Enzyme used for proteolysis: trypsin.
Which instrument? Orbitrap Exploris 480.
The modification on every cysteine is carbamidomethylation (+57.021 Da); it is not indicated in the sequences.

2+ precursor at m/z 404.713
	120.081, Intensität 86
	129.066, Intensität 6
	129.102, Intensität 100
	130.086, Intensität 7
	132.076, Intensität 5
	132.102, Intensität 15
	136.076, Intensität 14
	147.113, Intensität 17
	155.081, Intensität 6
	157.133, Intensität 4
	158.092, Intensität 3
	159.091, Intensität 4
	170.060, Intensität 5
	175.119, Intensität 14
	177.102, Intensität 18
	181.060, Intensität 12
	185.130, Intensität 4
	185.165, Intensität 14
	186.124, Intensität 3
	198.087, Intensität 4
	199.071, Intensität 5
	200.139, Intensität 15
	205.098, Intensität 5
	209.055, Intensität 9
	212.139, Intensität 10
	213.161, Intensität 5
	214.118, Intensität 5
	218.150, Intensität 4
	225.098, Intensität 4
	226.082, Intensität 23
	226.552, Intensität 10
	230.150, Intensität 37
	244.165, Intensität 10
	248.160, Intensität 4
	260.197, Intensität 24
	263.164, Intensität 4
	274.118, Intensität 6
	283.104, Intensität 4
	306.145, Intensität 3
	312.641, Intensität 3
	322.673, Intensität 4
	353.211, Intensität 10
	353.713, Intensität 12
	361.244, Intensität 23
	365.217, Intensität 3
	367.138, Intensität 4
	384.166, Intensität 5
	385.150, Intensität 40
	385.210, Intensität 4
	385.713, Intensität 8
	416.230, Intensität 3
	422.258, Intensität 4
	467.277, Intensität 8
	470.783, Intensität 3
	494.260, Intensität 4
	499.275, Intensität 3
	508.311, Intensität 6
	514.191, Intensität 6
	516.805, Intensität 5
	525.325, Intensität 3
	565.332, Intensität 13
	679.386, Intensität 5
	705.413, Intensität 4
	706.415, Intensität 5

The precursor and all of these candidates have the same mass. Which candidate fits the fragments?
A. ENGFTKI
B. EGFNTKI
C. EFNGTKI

Choice A, ENGFTKI. Ion types: b and y; matched: 6 for A, 4 for B and 4 for C.

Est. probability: 0.99
Labelled peaks: [(132.10, "y1 +I"), (260.20, "y2 +K"), (361.24, "y3 +T"), (508.31, "y4 +F"), (565.33, "y5 +G"), (679.39, "y6 +N"), (226.08, "b2-H2O"), (283.10, "b3-H2O"), (306.15, "GFT internal"), (120.08, "immonium F")]